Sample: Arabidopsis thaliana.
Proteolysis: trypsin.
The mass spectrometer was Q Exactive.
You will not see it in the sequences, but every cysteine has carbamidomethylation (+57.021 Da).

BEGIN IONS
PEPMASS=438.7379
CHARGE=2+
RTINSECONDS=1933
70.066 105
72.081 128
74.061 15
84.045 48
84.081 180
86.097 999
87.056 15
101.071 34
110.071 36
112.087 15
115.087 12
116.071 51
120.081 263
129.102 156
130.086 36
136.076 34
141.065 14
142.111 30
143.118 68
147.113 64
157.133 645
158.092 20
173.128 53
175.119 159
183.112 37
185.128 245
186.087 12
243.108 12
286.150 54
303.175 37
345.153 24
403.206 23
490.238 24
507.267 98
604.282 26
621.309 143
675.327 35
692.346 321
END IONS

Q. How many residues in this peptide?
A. Number of residues: 8.

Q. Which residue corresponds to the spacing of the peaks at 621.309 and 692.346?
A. The interval measures 71.037 and matches alanine (A), residue mass 71.037.

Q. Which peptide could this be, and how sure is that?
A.
1) ALANGFQR, firm

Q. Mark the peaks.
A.
ion	m/z
y1	175.119
y2	303.175
y4	507.267
y5	621.309
y6	692.346
b2	185.128
y1-NH3	158.092
y2-NH3	286.150
y4-NH3	490.238
y5-NH3	604.282
a2	157.133
int. AN	186.087
int. ANG	243.108
Q-NH3 immonium	84.045
L/I immonium	86.097
N immonium	87.056
Q immonium	101.071
R-NH3 immonium	112.087
F immonium	120.081

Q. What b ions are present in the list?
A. b2.

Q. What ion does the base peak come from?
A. At m/z 86.097 the ion is L/I immonium, which denotes the immonium ion of leucine or isoleucine.

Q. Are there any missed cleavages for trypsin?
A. Missed cleavages: none.